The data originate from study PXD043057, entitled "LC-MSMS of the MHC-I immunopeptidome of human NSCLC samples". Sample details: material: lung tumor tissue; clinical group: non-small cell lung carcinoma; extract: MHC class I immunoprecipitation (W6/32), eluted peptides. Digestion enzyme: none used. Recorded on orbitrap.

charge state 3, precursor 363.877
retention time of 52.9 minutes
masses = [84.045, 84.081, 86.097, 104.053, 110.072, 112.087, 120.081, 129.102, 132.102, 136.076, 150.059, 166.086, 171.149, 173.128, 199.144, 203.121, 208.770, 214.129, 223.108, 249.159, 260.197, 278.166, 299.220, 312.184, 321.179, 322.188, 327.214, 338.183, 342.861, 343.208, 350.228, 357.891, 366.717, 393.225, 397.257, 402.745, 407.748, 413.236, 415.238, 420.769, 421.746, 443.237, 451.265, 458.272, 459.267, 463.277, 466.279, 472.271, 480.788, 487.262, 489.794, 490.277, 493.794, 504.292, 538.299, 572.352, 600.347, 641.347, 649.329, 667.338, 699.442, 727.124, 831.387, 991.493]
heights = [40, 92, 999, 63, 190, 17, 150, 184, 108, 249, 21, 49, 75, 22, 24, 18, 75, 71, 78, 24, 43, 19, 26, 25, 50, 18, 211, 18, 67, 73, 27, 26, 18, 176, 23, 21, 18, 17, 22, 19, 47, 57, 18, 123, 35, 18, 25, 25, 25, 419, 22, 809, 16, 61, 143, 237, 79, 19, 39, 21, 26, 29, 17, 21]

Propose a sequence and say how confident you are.
TRATGIPARF
Match confidence: confident, 99%

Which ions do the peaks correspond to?
y1 +F = 166.086; y2 +R = 322.188; y3 +A = 393.225; y4 +P = 490.277; b5 = 487.262; b6 +I = 600.347; a5 = 459.267; a6 = 572.352; imm L/I = 86.097; imm R-NH3 = 112.087; imm F = 120.081

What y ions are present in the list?
y1, y2, y3 and y4.

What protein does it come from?
Immunoglobulin kappa variable 3D-7 (IGKV3D-7, A0A0C4DH55), residues 77 to 86; the same sequence is also encoded elsewhere (other genes: 1).

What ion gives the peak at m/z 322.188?
m/z 322.188 is y2: the last 2 residues (RF), charge 1+.